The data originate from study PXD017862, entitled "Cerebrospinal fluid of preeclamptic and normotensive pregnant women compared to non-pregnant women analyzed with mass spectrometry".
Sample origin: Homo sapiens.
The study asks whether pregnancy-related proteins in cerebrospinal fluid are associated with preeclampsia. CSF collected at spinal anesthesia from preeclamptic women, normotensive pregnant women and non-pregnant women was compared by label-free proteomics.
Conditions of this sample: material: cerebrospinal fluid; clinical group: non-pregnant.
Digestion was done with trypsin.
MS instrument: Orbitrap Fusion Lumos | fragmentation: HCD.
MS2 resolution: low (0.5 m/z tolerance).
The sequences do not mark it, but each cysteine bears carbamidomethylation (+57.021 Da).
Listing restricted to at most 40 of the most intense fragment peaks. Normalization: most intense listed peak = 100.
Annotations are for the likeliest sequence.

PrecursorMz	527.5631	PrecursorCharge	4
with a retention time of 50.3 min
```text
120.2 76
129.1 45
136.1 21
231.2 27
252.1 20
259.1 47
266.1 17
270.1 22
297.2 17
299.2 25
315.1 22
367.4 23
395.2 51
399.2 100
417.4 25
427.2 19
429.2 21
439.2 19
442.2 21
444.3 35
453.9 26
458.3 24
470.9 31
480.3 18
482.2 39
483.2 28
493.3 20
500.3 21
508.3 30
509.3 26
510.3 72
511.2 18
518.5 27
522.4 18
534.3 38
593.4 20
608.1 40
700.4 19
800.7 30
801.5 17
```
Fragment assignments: y4 458.3; y6 700.4; y14^2 800.7; y14^3 534.3; b3 395.2; b4 508.3; b7^2 417.4; a4 480.3; a1 or y1-H2O 129.1; imm(F) 120.2
Peptide: RTHLPEVFLSKVLEPTLK
Certainty: probable, 90%
Modified residues: none
Elemental formula: C98H163N25O26
Calculated monoisotopic mass: 2106.2201 Da
Share of listed intensity explained: 29%
From protein: Vitamin D-binding protein (GC, P02774)
Location: 353-370
Order not shown by the fragments: R1-H3, P5-V7, F8-V12, L13-E14, P15-K18